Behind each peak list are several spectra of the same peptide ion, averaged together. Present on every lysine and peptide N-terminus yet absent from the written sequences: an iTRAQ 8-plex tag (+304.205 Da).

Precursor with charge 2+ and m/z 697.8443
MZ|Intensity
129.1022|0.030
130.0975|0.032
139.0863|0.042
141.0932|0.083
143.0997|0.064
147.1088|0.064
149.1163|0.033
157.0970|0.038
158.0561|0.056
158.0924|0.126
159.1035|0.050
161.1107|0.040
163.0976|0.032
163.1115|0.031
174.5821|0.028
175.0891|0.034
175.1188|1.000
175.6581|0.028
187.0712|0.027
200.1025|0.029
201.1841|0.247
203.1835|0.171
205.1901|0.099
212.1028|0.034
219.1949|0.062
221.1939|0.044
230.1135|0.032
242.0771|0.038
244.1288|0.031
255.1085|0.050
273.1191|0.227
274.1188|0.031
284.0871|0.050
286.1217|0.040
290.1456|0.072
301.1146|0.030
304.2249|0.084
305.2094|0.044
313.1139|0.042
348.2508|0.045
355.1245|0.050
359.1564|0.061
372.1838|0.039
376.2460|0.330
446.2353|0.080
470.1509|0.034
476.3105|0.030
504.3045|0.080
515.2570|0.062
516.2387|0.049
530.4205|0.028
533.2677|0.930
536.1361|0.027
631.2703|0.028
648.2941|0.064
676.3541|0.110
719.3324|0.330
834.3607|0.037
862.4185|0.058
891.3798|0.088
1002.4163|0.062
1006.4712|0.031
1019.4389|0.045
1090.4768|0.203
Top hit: AQGDADSGVDR (99%)
Molecular formula: C48[13C]7H91N18[15N]O23
Share of listed intensity explained: 68%
Residues the ladder does not order: none
Marked peaks:
  175.1188 y1 +R
  290.1456 y2 +D
  446.2353 y4 +GV
  533.2677 y5 +S
  648.2941 y6 +D
  719.3324 y7 +A
  834.3607 y8 +D
  891.3798 y9 +G
  1019.4389 y10 +Q
  376.2460 b1 +A
  504.3045 b2 +Q
  676.3541 b4 +GD
  862.4185 b6 +AD
  1006.4712 b8 +SG
  158.0924 y1-NH3
  273.1191 y2-NH3
  372.1838 y3-NH3
  515.2570 y5-H2O
  516.2387 y5-NH3
  631.2703 y6-NH3
  1002.4163 y10-NH3
  348.2508 a1
  476.3105 a2
  129.1022 int GV-CO
  157.0970 int GV
  187.0712 int DA
  244.1288 int SGV
  301.1146 int QGD
  359.1564 int DSGV
  305.2094 cleaved tag
  274.1188 y2-NH3 M+1

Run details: Sample source (organism): Arabidopsis thaliana. Spectra were acquired by HCD fragmentation.